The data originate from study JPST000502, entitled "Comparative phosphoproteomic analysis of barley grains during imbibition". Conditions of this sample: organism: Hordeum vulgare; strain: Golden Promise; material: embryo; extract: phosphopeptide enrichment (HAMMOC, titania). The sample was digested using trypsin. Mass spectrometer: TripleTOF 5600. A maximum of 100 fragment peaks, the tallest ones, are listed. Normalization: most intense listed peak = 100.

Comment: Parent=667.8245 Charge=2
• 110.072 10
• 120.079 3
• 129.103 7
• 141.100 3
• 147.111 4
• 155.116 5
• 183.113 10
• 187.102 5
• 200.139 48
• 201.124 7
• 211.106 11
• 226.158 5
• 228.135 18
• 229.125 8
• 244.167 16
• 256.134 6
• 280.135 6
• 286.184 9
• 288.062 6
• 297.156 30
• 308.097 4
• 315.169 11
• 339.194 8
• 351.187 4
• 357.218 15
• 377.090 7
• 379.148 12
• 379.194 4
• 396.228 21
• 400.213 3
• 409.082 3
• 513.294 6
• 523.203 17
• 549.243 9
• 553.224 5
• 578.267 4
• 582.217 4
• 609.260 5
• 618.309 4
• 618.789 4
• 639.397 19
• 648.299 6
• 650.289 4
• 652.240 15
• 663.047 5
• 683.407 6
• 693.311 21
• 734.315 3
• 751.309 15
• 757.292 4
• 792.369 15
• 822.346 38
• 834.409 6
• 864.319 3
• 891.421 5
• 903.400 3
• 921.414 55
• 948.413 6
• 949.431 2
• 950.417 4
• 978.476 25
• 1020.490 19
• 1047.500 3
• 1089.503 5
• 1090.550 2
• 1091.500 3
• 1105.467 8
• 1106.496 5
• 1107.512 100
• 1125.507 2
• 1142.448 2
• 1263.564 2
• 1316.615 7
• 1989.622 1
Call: NISVVAVC(gsh)PK (0.90)
Modified residues: glutathionylation on C8; Formula: C55H95N15O19S2; Monoisotopic mass: 1333.6370 Da; Precursor mass error: -1.9 ppm; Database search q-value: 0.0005; Residues the ladder does not order: N1-I2
Peak annotations: y1 = 147.111, y2 = 244.167, y3 = 652.240, y4 = 751.309, y5 = 822.346, y6 = 921.414, y7 = 1020.490, y8 = 1107.512, b2 = 228.135, b3 = 315.169, b5 = 513.294, b7 = 683.407, b8 = 1091.500, y1-H2O = 129.103, y8-H2O = 1089.503, b2-NH3 = 211.106, b3-H2O = 297.156, b4-H2O = 396.228, a2 = 200.139, IS-H2O internal = 183.113, IS internal = 201.124